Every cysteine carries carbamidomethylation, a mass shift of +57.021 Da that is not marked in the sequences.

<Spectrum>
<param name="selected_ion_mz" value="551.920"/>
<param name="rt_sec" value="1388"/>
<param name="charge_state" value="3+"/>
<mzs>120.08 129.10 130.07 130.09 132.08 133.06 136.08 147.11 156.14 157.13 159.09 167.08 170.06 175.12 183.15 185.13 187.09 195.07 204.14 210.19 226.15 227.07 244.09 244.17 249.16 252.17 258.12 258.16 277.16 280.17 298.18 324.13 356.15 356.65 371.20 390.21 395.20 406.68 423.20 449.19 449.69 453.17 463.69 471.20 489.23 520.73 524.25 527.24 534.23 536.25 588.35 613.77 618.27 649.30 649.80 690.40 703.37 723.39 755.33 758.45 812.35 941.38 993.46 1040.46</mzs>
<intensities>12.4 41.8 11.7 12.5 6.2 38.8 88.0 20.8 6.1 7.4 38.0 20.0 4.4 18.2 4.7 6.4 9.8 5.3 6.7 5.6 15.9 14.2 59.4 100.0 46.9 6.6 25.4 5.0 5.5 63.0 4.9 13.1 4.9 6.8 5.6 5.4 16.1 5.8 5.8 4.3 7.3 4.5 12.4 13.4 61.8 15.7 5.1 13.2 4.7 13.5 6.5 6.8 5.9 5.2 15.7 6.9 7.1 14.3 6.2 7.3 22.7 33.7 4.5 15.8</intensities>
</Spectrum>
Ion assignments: 489.23 [y4], 244.09 [b2], 159.09 [imm(W)], 941.38 [y8], 812.35 [y7], 175.12 [y1], 1040.46 [y9], 520.73 [y9++], 227.07 [b2-NH3], 471.20 [y8++], 324.13 [EGH internal], 613.77 [y10++], 755.33 [y6], 618.27 [y5], 406.68 [y7++], 423.20 [VEGH internal], 649.30 [y11++]
First choice: DQIAWVEGHEPGCR, probability 99%
Molecular formula: C70H104N22O23S
Bond coverage: 10 of 13
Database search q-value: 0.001
Measured neutral mass: 1652.738 Da

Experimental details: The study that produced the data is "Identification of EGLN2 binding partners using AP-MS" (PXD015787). Taxonomy: Homo sapiens. The sample: material: cell lysate GST pull-down; extract: GST affinity purification, tryptic peptides. Proteolysis: trypsin. Precursors were fragmented using HCD; instrument: Q Exactive.